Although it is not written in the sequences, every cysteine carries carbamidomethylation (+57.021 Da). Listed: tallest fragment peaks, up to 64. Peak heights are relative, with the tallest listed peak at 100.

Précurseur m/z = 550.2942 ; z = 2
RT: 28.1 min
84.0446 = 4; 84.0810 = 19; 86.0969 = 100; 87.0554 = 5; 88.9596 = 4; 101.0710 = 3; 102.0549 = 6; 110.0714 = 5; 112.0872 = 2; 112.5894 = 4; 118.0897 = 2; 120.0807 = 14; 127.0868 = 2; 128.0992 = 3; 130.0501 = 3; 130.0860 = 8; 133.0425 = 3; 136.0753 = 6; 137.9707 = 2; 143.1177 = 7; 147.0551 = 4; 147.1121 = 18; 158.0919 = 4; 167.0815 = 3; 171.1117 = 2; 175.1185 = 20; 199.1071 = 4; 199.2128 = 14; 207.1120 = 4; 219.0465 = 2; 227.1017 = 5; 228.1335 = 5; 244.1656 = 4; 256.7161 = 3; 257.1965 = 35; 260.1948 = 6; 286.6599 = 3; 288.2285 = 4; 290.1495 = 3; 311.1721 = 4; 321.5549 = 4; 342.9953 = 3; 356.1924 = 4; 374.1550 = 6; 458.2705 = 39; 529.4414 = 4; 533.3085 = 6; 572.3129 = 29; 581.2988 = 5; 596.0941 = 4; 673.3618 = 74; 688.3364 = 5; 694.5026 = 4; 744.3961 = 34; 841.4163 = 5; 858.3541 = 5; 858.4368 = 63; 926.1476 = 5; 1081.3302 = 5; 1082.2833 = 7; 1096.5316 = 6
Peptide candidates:
1) AGLNATNPSVR | firm
PTMs: none; Calculated mass: 1098.5782 Da; Mass error: -3.9 ppm; Explained intensity: 60%; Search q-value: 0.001
Annotated peaks: y1 at 175.1185, y4 at 458.2705, y5 at 572.3129, y5^2 at 286.6599, y6 at 673.3618, y7 at 744.3961, y8 at 858.4368, b4 at 356.1924, y1-NH3 at 158.0919, y8-NH3 at 841.4163, a2 at 101.0710, int GL-CO at 143.1177, int GL at 171.1117, int LN at 228.1335, imm L/I at 86.0969, imm N at 87.0554, imm R-NH3 at 112.0872

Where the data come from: The sample was prepared from Schistosoma mansoni. Sample conditions: material: esophageal fragment of adult worm; time: adult, 45 days after mouse infection. Peptides were produced with trypsin as the protease. Acquisition was done on Q Exactive HF.